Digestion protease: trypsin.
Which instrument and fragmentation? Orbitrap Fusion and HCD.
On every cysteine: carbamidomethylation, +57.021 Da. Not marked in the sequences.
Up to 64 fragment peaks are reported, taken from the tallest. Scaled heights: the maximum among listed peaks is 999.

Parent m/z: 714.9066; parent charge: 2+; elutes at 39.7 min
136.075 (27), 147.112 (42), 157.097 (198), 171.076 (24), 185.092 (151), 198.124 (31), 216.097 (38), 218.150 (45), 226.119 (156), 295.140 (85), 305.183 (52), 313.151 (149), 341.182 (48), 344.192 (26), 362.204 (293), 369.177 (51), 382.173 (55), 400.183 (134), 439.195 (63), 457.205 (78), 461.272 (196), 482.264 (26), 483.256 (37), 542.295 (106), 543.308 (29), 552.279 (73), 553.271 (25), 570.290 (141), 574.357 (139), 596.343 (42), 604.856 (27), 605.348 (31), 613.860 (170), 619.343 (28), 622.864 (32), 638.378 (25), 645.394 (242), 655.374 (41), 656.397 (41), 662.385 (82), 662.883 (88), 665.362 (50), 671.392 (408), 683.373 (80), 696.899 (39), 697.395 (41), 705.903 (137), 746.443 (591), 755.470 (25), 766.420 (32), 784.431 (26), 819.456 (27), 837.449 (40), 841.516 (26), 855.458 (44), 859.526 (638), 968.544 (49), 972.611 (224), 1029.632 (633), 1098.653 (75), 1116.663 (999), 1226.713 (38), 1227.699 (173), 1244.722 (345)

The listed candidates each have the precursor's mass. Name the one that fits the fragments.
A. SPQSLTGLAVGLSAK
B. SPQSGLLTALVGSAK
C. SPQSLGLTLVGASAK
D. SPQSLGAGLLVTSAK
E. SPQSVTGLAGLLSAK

Candidate B: SPQSGLLTALVGSAK.

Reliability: confident, 99%
Fragment annotation: 1116.66 y(12), 859.53 y(9), 1029.63 y(11), 746.44 y(8), 671.39 y(14)(2+), 1244.72 y(13), 362.20 y(4), 645.39 y(7), 972.61 y(10), 157.10 a(2), 461.27 y(5), 1227.70 y(13)-17, 613.86 y(13)-18(2+), 226.12 int. PQ, 185.09 b(2), 313.15 b(3), 570.29 b(6), 574.36 y(6), 705.90 precursor-18(2+), 400.18 b(4), 542.30 a(6), 662.88 y(14)-17(2+), 295.14 b(3)-18, 662.39 y(14)-18(2+), 683.37 b(7), 457.21 b(5), 1098.65 y(12)-18, 552.28 b(6)-18, 439.20 b(5)-18, 382.17 b(4)-18, 305.18 y(3), 665.36 b(7)-18, 968.54 b(10), 218.15 y(2), 855.46 b(9), 596.34 int. PQSGLL, 147.11 y(1), 655.37 a(7), 837.45 b(9)-18, 216.10 int. QS, 1226.71 y(13)-18, 483.26 int. PQSGL, 622.86 y(13)(2+), 198.12 int. PQ-28, 841.52 y(9)-18, 344.19 y(4)-18